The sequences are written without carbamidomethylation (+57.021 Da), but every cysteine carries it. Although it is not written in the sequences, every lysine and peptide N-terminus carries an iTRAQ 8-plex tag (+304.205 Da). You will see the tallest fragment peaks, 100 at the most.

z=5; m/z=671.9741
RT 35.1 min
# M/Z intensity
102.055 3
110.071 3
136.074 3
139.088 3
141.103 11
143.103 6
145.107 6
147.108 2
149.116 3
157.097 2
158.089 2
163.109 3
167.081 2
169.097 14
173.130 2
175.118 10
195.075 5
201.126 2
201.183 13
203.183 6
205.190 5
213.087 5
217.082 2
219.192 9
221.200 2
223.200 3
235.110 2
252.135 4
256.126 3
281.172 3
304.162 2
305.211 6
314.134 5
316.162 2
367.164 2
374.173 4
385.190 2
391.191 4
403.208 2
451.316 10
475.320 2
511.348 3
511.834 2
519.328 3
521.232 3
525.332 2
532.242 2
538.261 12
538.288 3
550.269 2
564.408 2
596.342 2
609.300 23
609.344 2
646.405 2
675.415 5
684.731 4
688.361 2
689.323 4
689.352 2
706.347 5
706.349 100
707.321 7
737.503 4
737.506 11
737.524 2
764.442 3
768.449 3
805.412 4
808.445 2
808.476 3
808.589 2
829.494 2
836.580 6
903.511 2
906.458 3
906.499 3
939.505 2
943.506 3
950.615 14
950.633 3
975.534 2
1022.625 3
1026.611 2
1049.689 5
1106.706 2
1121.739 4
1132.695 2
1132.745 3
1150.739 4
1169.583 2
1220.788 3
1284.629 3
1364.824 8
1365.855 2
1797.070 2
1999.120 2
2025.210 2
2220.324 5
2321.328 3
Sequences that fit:
1) KVNVTVDYIRPASPATETVPAFSER, very high, 99%
Precursor mass error: -1.7 ppm
Explained intensity: 55%
Bonds covered: 19 of 24
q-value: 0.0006
Protein match: Staphylococcal nuclease domain-containing protein (SND1, A0ABI7WSD9)
Location: 414-438
Taxon: Felis catus
Observed mass: 3354.834 Da
Order not fixed by the main ion series: V6-D7, I9-R10, P11-S13, P14-A15
Marked peaks:
ion	m/z
y6	706.349
y5	609.300
int. PA	169.097
y4	538.261
b1	737.506
int. PA-CO	141.103
y1	175.118
b7	1364.824
tag ion	305.211
b2	836.580
b4	1049.689
b15	2220.324
y6-NH3	689.323
y3-NH3	374.173
b13^3+	684.731
b5	1150.739
y3	391.191
y7	805.412
y8	906.458
int. PAS	256.126
imm. Y	136.074
b16	2321.328
y4-NH3	521.232
b5-H2O	1132.745
b8^2+	764.442
b3	950.633
imm. E	102.055
y2	304.162
int. SE	217.082
y1-NH3	158.089
a2	808.589
y7^2+	403.208
b10	1797.070
int. PAF	316.162
b13^2+	1026.611

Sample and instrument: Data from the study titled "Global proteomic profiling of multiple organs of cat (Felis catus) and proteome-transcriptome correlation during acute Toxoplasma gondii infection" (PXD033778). Sampled organism(s): Felis catus. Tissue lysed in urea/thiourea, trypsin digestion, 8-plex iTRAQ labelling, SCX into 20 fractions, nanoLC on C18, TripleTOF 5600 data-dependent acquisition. Sample conditions: time: 7 days post-infection. Digestion was done with trypsin. The instrument used was TripleTOF 5600.